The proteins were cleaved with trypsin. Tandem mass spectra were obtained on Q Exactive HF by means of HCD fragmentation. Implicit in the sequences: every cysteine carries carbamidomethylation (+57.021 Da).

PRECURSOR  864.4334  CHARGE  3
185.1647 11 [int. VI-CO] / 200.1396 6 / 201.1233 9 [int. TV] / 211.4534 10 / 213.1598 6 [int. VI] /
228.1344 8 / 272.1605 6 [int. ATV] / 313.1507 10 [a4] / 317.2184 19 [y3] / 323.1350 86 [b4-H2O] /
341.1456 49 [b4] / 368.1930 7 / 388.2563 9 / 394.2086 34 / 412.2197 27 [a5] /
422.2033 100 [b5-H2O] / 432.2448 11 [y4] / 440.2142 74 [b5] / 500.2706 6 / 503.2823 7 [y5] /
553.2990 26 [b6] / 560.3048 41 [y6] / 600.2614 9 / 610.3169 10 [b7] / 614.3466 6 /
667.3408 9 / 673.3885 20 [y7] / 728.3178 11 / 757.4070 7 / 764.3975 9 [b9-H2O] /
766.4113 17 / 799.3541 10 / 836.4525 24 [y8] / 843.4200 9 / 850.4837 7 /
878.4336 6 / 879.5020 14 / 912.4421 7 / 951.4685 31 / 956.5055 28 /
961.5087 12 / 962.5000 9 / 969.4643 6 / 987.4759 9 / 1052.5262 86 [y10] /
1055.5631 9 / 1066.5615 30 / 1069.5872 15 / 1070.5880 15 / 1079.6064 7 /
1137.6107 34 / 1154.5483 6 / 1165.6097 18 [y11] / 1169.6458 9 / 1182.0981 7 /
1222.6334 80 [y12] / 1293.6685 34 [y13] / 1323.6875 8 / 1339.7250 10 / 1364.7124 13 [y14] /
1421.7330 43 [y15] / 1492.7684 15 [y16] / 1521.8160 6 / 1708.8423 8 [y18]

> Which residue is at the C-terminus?
K = lysine.

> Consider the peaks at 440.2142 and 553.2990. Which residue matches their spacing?
It works out to 113.0848, which fits leucine or isoleucine (L/I) (residue mass 113.0841).

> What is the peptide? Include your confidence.
(pyro)-QGATVIGTATSEAGAAGITDYLGADGLK
Est. probability: 99%

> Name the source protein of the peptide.
3-oxoacyl-[acyl-carrier-protein] reductase (fabG, Q0K8M1), residues 30 to 57.